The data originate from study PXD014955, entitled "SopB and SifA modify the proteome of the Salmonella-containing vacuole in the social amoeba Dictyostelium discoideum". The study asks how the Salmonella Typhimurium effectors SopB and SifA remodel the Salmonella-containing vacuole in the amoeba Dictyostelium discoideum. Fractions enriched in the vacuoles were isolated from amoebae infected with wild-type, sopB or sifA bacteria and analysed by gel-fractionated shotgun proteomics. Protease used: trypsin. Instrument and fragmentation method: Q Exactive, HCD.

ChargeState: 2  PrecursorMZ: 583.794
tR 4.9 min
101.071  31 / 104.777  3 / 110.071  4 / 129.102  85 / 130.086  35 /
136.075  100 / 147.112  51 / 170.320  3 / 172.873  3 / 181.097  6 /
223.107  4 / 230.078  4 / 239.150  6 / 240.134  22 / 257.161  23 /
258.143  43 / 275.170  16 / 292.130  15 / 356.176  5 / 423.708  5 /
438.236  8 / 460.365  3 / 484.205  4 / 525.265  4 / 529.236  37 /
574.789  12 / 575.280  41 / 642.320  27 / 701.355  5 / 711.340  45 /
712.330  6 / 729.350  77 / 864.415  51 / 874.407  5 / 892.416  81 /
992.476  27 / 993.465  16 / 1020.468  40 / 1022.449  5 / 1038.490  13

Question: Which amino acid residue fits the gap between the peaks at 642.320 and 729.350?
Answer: The gap comes to 87.030. The residue that fits is serine (S), residue mass 87.032.

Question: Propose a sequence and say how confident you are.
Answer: RENELSYQK [almost certain, 99%]

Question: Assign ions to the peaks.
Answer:
ion	m/z
Imm-Y	136.075
y1-18	129.102
b7	892.416
b6	729.350
y7-17	864.415
y1	147.112
b6-18	711.340
y2-17	258.143
p-17^2	575.280
b8	1020.468
b4	529.236
y1-17	130.086
Imm-Q	101.071
b5	642.320
a8	992.476
y2-18	257.161
y2	275.170
YQ internal	292.130
p-18^2	574.789
y3	438.236
b6-17	712.330
b7-18	874.407
b6-18^2	356.176
a6	701.355
y4	525.265

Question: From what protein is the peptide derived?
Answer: Major vault protein alpha (mvpA, P34118, Dictyostelium discoideum), residues 740 to 748.